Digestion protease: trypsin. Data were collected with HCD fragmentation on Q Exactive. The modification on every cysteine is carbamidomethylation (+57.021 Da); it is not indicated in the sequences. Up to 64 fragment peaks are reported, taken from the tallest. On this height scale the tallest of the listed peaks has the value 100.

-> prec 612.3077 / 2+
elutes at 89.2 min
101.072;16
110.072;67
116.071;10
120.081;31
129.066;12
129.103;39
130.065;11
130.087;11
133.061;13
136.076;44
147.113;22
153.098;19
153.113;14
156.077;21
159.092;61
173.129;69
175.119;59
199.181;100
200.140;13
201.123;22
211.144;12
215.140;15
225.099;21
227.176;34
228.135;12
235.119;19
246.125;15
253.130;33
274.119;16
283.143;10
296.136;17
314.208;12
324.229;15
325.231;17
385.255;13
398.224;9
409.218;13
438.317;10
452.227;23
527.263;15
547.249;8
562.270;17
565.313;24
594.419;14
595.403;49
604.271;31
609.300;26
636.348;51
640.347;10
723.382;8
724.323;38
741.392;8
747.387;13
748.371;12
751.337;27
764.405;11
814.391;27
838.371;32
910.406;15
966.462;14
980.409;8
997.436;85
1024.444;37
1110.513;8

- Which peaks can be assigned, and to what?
  * 101.072 = imm(Q)
* 129.103 = y1-H2O
* 130.087 = y1-NH3
* 136.076 = imm(Y)
* 147.113 = y1
* 159.092 = imm(W)
* 199.181 = a2
* 227.176 = b2
* 314.208 = b3
* 547.249 = y9-NH3^2
* 609.300 = y5
* 724.323 = y6
* 910.406 = y7
* 980.409 = y8-NH3
* 997.436 = y8
* 1110.513 = y9

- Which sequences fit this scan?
  LISWDGNYQK, 0.99
Probably mixed in: TVWSFGGGDNGK (2+, m/z 612.79): b2 201.123, y7 604.271, y8 751.337, y9 838.371, y10 1024.444